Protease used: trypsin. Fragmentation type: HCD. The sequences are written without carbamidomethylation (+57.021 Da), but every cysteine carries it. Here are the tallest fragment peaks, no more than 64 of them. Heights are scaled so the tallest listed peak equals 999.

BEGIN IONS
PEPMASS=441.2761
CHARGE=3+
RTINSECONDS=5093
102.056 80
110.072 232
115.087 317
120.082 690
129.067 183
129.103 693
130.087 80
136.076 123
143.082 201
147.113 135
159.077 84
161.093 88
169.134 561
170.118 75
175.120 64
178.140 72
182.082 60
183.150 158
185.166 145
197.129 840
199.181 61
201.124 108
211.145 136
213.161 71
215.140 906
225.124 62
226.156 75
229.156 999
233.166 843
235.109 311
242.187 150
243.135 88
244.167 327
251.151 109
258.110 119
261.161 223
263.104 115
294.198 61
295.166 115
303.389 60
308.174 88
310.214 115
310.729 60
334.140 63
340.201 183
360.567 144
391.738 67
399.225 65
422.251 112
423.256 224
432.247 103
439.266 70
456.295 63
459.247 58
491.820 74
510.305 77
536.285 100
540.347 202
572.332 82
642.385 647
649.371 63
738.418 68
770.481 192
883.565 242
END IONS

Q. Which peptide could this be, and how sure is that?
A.
1. EIPVIKPISTPK (0.99)

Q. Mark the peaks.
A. a2 at 215.14, y1-H2O at 129.10, y6 at 642.39, y2 at 244.17, y8 at 883.57, y10²⁺ at 540.35, y7 at 770.48, y10³⁺ at 360.57, y1 at 147.11, int. IPV at 310.21, y4 at 432.25, b2 at 243.14, a1 at 102.06, y1-NH3 at 130.09, y2-H2O at 226.16, y9²⁺ at 491.82, int. PIST at 399.23, b2-H2O at 225.12